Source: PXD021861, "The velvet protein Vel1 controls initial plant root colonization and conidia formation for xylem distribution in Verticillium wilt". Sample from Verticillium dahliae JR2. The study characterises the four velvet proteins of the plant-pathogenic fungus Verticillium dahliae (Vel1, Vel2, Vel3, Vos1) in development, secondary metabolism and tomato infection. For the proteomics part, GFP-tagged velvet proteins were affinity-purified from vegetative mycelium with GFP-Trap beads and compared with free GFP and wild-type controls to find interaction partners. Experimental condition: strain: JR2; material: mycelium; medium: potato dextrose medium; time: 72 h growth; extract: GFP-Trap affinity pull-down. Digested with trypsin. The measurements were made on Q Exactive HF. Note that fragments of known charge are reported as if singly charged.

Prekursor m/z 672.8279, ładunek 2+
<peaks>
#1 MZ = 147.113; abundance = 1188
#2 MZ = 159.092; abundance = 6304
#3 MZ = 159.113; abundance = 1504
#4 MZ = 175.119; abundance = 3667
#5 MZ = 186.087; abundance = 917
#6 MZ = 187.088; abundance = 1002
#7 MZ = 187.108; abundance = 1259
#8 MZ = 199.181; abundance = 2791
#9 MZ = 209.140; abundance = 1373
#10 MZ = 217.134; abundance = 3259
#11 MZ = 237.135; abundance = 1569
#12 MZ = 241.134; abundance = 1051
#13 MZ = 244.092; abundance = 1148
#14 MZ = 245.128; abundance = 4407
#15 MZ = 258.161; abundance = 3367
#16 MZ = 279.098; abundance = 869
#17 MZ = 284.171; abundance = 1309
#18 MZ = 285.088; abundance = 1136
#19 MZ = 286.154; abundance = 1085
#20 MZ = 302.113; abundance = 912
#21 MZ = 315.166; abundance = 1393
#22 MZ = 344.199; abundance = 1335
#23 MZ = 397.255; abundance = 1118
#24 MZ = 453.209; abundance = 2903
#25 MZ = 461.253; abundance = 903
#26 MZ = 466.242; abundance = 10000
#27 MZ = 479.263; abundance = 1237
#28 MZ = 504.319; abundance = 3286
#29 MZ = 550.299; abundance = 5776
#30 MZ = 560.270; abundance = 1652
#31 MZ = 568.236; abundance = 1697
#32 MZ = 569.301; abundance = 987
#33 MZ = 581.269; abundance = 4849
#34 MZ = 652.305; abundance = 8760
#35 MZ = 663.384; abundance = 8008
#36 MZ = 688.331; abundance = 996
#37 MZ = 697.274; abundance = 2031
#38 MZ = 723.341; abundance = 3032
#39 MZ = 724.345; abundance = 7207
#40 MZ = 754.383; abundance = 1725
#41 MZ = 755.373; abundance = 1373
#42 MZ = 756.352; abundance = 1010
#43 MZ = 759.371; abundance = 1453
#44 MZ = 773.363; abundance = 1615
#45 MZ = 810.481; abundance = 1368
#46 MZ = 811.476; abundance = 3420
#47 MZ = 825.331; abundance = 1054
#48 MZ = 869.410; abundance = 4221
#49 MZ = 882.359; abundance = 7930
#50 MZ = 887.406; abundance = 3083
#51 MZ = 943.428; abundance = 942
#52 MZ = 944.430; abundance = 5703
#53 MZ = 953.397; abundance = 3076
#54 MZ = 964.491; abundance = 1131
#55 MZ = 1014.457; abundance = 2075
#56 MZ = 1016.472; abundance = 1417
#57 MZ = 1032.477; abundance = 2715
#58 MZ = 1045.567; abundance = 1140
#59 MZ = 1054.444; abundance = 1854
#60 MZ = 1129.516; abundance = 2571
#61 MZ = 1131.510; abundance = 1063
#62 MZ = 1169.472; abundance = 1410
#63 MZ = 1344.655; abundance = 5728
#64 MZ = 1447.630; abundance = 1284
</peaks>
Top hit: unknown